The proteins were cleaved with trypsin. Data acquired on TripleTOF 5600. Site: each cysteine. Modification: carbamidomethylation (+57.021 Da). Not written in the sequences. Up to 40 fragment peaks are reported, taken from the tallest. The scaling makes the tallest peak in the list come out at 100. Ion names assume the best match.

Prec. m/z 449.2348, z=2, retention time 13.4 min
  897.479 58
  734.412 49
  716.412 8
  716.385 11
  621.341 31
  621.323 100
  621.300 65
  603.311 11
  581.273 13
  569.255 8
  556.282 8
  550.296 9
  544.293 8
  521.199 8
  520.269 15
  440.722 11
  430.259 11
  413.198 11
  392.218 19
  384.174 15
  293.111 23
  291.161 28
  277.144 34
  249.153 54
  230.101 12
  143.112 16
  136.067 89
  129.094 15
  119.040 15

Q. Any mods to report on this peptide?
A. No, there is none to report.

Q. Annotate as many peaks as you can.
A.
* 291.16 = y3
* 392.22 = y4
* 440.72 = prec-NH3++
* 520.27 = y5
* 603.31 = y6-H2O
* 621.32 = y6
* 716.39 = y7-H2O
* 734.41 = y7

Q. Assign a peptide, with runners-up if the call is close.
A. YLTQTSGK
ID confidence: high, 99%

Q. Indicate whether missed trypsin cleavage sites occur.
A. Zero missed sites.

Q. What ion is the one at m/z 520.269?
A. The peak at m/z 520.269 is the ion y5, which here means the last 5 residues (QTSGK), charge 1+.

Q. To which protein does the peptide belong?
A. Glutathione peroxidase 7 (Gpx7, Q99LJ6), residues 130 to 137.

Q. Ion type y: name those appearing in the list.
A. y3, y4, y5, y6 and y7.